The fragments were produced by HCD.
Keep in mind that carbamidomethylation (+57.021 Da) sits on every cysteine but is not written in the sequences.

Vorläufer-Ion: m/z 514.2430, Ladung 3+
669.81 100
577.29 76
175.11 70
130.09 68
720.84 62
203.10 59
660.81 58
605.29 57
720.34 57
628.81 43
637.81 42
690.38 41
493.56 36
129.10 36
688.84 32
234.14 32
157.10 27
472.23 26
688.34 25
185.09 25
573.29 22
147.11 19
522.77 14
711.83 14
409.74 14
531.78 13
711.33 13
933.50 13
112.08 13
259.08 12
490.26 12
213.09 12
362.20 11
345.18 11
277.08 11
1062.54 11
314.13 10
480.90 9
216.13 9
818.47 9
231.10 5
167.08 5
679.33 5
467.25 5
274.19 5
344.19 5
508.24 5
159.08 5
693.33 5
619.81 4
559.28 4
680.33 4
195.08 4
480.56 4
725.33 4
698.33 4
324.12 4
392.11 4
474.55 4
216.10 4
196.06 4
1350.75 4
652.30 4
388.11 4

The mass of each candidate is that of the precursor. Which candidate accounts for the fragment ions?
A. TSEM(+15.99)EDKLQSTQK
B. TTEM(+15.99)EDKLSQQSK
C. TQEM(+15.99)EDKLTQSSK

Best fit: B
Matching b and y ions: 2 for A, 16 for B and 3 for C.

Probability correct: 99%
Fragment annotation: [(147.11, "y1 +K"), (234.14, "y2 +S"), (362.20, "y3 +Q"), (490.26, "y4 +Q"), (577.29, "y5 +S"), (690.38, "y6 +L"), (818.47, "y7 +K"), (409.74, "y7 2+"), (933.50, "y8 +D"), (467.25, "y8 2+"), (1062.54, "y9 +E"), (531.78, "y9 2+"), (605.29, "y10 2+ +M(+15.99)"), (669.81, "y11 2+ +E"), (720.34, "y12 2+ +T"), (480.56, "y12 3+"), (203.10, "b2 +TT"), (129.10, "y1-H2O"), (130.09, "y1-NH3"), (216.13, "y2-H2O"), (344.19, "y3-H2O"), (345.18, "y3-NH3"), (522.77, "y9-H2O 2+"), (573.29, "y10-CH4SO 2+"), (637.81, "y11-CH4SO 2+"), (660.81, "y11-H2O 2+"), (688.34, "y12-CH4SO 2+"), (711.33, "y12-H2O 2+"), (185.09, "b2-H2O"), (314.13, "b3-H2O"), (175.11, "a2"), (508.24, "precursor-H2O 3+"), (213.09, "int(TE-H2O)"), (216.10, "int(SQ)"), (231.10, "int(TE)"), (259.08, "int(EM(+15.99)-H2O)"), (277.08, "int(EM(+15.99))"), (392.11, "int(M(+15.99)ED)"), (688.84, "y12-CH4SO 2+ iso1"), (711.83, "y12-H2O 2+ iso1"), (720.84, "y12 2+ iso1")]